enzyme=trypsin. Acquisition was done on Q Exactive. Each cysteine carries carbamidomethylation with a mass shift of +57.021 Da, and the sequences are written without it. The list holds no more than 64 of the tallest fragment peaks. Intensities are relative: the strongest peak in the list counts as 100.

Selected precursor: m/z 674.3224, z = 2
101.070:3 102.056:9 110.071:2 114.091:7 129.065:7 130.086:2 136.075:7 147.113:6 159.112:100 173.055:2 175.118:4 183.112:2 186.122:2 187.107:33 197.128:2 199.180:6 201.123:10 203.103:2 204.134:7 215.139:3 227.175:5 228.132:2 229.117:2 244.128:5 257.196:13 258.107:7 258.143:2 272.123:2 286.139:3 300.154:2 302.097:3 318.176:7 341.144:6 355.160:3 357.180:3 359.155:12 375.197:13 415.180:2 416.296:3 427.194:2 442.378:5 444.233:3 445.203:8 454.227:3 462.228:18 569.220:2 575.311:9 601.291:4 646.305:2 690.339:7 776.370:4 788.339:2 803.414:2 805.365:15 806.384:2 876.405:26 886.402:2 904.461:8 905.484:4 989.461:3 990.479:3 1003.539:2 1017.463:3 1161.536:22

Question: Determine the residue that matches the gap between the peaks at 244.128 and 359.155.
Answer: That is a gap of 115.027, so it matches aspartate (D) (residue mass 115.027).

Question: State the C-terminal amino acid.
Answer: K, lysine.

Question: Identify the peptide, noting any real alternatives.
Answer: SVGDIADDISGNGK (99%)

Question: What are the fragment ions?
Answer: y1-NH3 130.086; y1 147.113; a2 159.112; int. GD 173.055; int. IS-H2O 183.112; y2-H2O 186.122; b2 187.107; int. IS 201.123; y2 204.134; int. DI 229.117; b3 244.128; int. ISG 258.143; int. VGD 272.123; int. GDI 286.139; int. DIA 300.154; int. ADD 302.097; y3 318.176; b4-H2O 341.144; b4 359.155; y4 375.197; int. DIAD 415.180; y5-NH3 445.203; b5-H2O 454.227; y5 462.228; y6 575.311; y7 690.339; y8-NH3 788.339; y8 805.365; y9 876.405; y12 1161.536